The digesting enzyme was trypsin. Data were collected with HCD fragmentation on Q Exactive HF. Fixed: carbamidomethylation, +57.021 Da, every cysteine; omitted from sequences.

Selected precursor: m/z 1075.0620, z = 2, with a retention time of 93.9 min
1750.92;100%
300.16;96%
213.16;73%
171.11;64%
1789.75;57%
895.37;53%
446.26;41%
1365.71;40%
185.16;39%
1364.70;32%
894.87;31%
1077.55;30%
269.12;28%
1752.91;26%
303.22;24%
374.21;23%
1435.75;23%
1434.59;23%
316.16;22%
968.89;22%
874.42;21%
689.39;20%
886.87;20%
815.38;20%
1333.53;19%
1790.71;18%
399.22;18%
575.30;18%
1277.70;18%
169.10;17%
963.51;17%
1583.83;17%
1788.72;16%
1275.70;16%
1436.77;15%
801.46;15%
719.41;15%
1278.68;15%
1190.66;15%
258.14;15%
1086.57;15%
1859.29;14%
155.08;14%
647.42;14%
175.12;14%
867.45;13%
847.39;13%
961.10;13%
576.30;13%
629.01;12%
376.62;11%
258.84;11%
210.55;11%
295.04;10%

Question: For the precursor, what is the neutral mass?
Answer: 2148.109 Da, i.e. (m/z − 1.00728) × 2.

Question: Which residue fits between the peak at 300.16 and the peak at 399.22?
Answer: They sit 99.06 apart, and that matches valine (V) (residue mass 99.07).

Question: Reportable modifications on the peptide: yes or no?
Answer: No, there is none to report.

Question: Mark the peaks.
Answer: 175.12 y1+ +R | 647.42 y5+ | 963.51 y8+ +SND | 1077.55 y9+ +N | 1190.66 y10+ +L | 1277.70 y11+ +S | 1364.70 y12+ +S | 1435.75 y13+ +A | 1750.92 y16+ +PAF | 171.11 b2+ +AV | 300.16 b3+ +E | 399.22 b4+ +V | 867.45 y16-NH3++ | 316.16 int PAF | 1365.71 y12+ isotope

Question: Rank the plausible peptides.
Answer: AVEVPAFASSLNSNDVFLLR
ID confidence: fairly confident

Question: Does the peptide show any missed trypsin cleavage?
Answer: No.

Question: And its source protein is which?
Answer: Advillin (AVIL, O75366), residues 527 to 546.

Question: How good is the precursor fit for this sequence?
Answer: The m/z calculates to 1075.0680, so the error is -5.6 ppm.